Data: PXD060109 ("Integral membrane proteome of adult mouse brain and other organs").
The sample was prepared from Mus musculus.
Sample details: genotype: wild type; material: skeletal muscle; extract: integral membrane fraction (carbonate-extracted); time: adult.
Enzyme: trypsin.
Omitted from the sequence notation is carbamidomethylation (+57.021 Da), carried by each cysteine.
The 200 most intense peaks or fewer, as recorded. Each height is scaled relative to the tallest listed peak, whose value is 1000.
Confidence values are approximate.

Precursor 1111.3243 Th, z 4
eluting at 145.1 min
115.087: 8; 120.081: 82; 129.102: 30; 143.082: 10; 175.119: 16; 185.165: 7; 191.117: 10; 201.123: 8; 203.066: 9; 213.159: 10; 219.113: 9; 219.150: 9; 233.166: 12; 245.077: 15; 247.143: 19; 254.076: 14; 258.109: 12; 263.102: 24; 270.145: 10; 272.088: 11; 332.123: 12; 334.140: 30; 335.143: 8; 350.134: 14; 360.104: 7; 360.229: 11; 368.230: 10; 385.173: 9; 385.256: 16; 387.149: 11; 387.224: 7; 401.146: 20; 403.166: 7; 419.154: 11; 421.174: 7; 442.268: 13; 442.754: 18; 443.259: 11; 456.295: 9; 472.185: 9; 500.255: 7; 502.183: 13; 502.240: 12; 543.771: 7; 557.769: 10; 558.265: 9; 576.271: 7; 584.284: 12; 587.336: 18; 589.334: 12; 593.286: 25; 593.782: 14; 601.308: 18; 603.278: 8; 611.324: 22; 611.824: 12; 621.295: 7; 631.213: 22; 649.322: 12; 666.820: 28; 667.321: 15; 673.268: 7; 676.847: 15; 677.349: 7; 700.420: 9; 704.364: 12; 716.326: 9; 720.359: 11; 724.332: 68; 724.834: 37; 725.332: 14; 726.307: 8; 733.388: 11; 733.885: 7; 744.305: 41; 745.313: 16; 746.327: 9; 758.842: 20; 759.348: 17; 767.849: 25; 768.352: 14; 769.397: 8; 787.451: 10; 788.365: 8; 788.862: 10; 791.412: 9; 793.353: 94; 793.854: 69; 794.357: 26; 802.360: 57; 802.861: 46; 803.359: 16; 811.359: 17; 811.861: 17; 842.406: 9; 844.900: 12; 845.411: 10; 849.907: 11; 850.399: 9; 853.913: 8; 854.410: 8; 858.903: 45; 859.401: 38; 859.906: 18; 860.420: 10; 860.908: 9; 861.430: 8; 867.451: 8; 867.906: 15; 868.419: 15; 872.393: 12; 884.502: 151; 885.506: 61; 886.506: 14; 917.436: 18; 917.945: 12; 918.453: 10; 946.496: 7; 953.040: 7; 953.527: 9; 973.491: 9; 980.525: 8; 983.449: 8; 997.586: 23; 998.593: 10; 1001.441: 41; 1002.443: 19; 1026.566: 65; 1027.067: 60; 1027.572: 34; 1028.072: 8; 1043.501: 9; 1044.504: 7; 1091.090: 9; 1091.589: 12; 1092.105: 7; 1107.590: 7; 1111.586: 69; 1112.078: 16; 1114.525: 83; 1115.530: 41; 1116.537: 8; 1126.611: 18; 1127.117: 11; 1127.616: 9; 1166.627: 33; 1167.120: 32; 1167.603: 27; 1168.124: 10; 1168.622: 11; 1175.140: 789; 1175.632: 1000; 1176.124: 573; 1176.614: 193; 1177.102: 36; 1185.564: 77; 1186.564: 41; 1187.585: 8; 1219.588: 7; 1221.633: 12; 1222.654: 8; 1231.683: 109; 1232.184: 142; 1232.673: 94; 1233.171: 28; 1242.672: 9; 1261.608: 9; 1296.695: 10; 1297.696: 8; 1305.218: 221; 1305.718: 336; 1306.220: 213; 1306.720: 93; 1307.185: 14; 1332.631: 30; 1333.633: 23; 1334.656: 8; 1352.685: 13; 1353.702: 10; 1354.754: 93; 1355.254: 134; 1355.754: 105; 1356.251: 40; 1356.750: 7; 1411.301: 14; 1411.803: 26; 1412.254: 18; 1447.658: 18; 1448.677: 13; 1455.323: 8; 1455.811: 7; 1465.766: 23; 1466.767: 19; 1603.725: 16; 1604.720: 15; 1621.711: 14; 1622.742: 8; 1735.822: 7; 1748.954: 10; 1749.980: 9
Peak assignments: 175.119: y1, 385.256: y3, 456.295: y4, 587.336: y5, 700.420: y6, 787.451: y7, 884.502: y8, 442.754: y8++, 997.586: y9, 1242.672: y11, 1748.954: y16, 953.040: y17++, 1026.566: y18++, 1091.090: y19++, 1126.611: y20++, 1175.140: y21++, 1231.683: y22++, 1305.218: y23++, 1354.754: y24++, 1411.301: y25++, 143.082: b2, 258.109: b3, 387.149: b4, 502.183: b5, 631.213: b6, 744.305: b7, 872.393: b8, 1001.441: b9, 1114.525: b10, 557.769: b10++, 1185.564: b11, 593.286: b11++, 1332.631: b12, 666.820: b12++, 1447.658: b13, 724.332: b13++, 767.849: b14++, 1621.711: b15, 811.359: b15++, 867.906: b16++, 917.436: b17++, 368.230: y3-NH3, 1166.627: y21-NH3++, 1296.695: y23-NH3++, 584.284: b11-H2O++, 758.842: b14-H2O++, 1603.725: b15-H2O, 802.360: b15-H2O++, 858.903: b16-H2O++, 1187.585: b22-NH3++, 115.087: a2, 185.165: internal LV-CO, 191.117: internal AF-CO, 201.123: internal SL, 203.066: internal DS, 213.159: internal LV, 219.113: internal AF, 219.150: internal VF-CO, 245.077: internal DE, 247.143: internal VF, 263.102: internal FD, 332.123: internal FDS-H2O, 334.140: internal AFD, 350.134: internal FDS, 360.104: internal DED, 360.229: internal LVF, 387.224: internal SSLV, 421.174: internal AFDS, 442.268: internal KEIA, 500.255: internal PSLMA, 601.308: internal PAEFR, 120.081: immonium F, 335.143: internal AFD iso1, 443.259: y8++ iso1, 593.782: b11++ iso1, 667.321: b12++ iso1, 724.834: b13++ iso1, 725.332: b13++ iso2, 745.313: b7 iso1, 759.348: b14-H2O++ iso1, 768.352: b14++ iso1, 802.861: b15-H2O++ iso1, 803.359: b15-H2O++ iso2, 811.861: b15++ iso1, 859.401: b16-H2O++ iso1, 859.906: b16-H2O++ iso2, 885.506: y8 iso1, 886.506: y8 iso2, 917.945: b17++ iso1, 918.453: b17++ iso2, 998.593: y9 iso1, 1002.443: b9 iso1, 1027.067: y18++ iso1, 1027.572: y18++ iso2, 1028.072: y18++ iso3, 1091.589: y19++ iso1, 1115.530: b10 iso1, 1116.537: b10 iso2, 1127.117: y20++ iso1, 1127.616: y20++ iso2, 1167.120: y21-NH3++ iso1, 1175.632: y21++ iso1, 1176.124: y21++ iso2, 1186.564: b11 iso1, 1232.184: y22++ iso1, 1305.718: y23++ iso1, 1306.220: y23++ iso2, 1306.720: y23++ iso3, 1333.633: b12 iso1, 1355.254: y24++ iso1, 1355.754: y24++ iso2, 1356.251: y24++ iso3, 1411.803: y25++ iso1, 1604.720: b15-H2O iso1
Match: AADEDELKEIAFDSSLVFIPAEFRPAPLQNMLPSLMAPLR
Reliability: 99%
Modifications: none
Elemental formula: C201H317N49O60S2
Calculated monoisotopic mass: 4441.2702 Da
Precursor error: -0.5 ppm
Intensity explained: 81%
Cleavages seen: 32 of 39
Stretches of unproven order: P25-Q29, N30-M31, P38-L39